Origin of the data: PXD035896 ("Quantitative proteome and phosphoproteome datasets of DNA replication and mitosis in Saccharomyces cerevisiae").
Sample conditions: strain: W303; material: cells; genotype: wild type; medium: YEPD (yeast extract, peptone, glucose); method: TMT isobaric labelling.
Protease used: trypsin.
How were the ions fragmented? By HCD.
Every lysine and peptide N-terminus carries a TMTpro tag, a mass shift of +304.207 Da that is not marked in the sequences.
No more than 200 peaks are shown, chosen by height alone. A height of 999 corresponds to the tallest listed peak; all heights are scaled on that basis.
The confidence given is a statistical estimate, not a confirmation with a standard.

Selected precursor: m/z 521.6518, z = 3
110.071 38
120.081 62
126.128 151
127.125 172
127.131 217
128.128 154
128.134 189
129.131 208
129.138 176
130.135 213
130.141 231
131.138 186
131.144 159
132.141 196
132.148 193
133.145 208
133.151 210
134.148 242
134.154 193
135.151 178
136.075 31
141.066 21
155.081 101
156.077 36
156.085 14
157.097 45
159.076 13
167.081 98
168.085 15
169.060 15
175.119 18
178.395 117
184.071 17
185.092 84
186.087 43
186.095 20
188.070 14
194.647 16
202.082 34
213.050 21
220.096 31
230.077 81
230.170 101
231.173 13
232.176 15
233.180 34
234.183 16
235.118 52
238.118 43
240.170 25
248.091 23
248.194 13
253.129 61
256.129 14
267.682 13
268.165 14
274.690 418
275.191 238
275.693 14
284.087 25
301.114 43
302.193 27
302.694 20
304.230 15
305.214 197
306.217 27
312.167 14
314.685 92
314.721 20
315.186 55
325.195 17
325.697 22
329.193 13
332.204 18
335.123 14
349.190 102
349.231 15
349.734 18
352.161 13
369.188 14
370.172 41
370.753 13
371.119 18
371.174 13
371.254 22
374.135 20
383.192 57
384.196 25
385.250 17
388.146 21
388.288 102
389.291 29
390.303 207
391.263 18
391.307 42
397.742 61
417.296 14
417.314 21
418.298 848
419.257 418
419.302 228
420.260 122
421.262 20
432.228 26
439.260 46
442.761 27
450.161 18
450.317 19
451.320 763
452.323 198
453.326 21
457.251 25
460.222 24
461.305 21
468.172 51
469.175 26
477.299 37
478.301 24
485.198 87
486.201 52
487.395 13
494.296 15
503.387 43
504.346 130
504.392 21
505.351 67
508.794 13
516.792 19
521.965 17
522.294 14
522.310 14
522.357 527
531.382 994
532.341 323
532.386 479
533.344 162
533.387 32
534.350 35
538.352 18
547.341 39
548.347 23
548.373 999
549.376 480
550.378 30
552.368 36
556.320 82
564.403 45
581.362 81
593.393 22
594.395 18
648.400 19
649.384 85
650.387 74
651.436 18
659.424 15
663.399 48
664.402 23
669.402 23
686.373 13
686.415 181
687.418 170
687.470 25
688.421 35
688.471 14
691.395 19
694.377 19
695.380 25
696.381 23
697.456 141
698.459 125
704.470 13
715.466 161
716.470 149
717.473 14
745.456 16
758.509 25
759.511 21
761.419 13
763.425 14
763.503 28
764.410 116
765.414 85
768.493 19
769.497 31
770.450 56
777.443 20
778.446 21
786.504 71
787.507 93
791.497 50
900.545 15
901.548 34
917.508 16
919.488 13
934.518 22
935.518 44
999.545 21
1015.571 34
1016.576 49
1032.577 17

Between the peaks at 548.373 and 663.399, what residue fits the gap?
The match is aspartate (D): gap 115.026, residue mass 115.027.

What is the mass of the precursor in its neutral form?
1561.934 Da, where the mass equals 3 times (m/z − 1.00728).

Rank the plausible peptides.
  ILPSANDPK (high, 99%)

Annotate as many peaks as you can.
| m/z | ion |
|---|---|
| 548.37 | y2 |
| 531.38 | b2 |
| 418.30 | b1 |
| 451.32 | y1 |
| 549.38 | y2 iso1 |
| 532.39 | b2 iso1 |
| 274.69 | y2++ |
| 134.15 | tag reporter |
| 275.19 | y2++ iso1 |
| 130.14 | tag reporter |
| 419.30 | b1 iso1 |
| 127.13 | tag reporter |
| 130.14 | tag reporter |
| 133.15 | tag reporter |
| 133.15 | tag reporter |
| 129.13 | tag reporter |
| 390.30 | a1 |
| 452.32 | y1 iso1 |
| 305.21 | tag ion |
| 132.14 | tag reporter |
| 132.15 | tag reporter |
| 134.15 | tag reporter |
| 128.13 | tag reporter |
| 131.14 | tag reporter |
| 135.15 | tag reporter |
| 129.14 | tag reporter |
| 127.13 | tag reporter |
| 715.47 | b4 |
| 131.14 | tag reporter |
| 128.13 | tag reporter |
| 126.13 | tag reporter |
| 716.47 | b4 iso1 |
| 697.46 | b4-H2O |
| 698.46 | b4-H2O iso1 |
| 167.08 | internal PS-H2O |
| 485.20 | internal PSAND |
| 185.09 | internal PS |
| 230.08 | internal ND |
| 786.50 | b5 |
| 486.20 | internal PSAND iso1 |
| 663.40 | y3 |
| 157.10 | internal PS-CO |
| 935.52 | y6 |
| 238.12 | internal PSA-H2O |
| 186.09 | internal AN |
| 301.11 | internal AND |
| 503.39 | a2 |
| 391.31 | a1 iso1 |
| 370.17 | internal PSAN |
| 202.08 | internal ND-CO |
| 1015.57 | b7 |
| 533.39 | b2 iso2 |
| 550.38 | y2 iso2 |
| 306.22 | tag ion iso1 |
| 758.51 | a5 |
| 687.47 | a4 |
| 664.40 | y3 iso1 |
| 504.39 | a2 iso1 |
| 388.15 | internal SAND |
| 141.07 | internal SA-H2O |
| 759.51 | a5 iso1 |
| 453.33 | y1 iso2 |
| 186.10 | internal PS iso1 |
| 777.44 | y4 |
| 768.49 | b5-H2O |
| 332.20 | y3++ |
| 917.51 | y6-H2O |
| 900.55 | b6 |
| 168.09 | internal PS-H2O iso1 |
| 275.69 | y2++ iso2 |
| 717.47 | b4 iso2 |
| 688.47 | a4 iso1 |
| 256.13 | internal PSA |
| 371.17 | internal PSAN iso1 |
| 159.08 | internal SA |

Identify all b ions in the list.
b1, b2, b4, b5, b6 and b7.

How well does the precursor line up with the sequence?
The calculated m/z comes out at 521.6514, for an error of +0.7 ppm.

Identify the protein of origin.
Large ribosomal subunit protein mL50 (MRPL13, Q02204), residues 193 to 201.

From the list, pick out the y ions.
y1, y2, y3, y4 and y6.